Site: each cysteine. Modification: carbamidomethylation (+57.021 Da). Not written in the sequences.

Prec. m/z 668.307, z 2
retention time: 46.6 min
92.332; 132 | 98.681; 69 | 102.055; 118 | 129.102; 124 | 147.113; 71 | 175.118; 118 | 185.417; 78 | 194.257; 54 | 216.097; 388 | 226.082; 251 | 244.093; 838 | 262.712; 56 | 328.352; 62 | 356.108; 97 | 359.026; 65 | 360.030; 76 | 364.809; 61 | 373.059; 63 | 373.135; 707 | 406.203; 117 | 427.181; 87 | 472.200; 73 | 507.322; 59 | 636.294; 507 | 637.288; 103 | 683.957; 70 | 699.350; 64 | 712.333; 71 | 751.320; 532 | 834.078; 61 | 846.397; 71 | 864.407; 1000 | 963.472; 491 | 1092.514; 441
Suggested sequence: NEEVLDTESSGR - 0.99
Mods: none
Elemental formula: C52H86N16O25
Calculated monoisotopic mass: 1334.5950 Da
Matched intensity: 80%
Protein: Neogenin (Neo1, P97798)
Location: 296-307
Species: Mus musculus
Neutral mass: 1334.599 Da
Fragment matches:
E immonium 102.06
y(1) 175.12
a(2) 216.10
b(2)-H2O 226.08
b(2) 244.09
b(3)-NH3 356.11
b(3) 373.14
y(4) 406.20
b(4) 472.20
y(6) 636.29
y(7) 751.32
y(8)-H2O 846.40
y(8) 864.41
y(9) 963.47
y(10) 1092.51

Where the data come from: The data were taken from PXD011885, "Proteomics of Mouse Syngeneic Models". Sample organism: Mus musculus. Sample conditions: strain: LLCsr; tumor type: lung cancer; extract: membrane-enriched fraction. Protease used: trypsin. Measured on Q Exactive (HCD).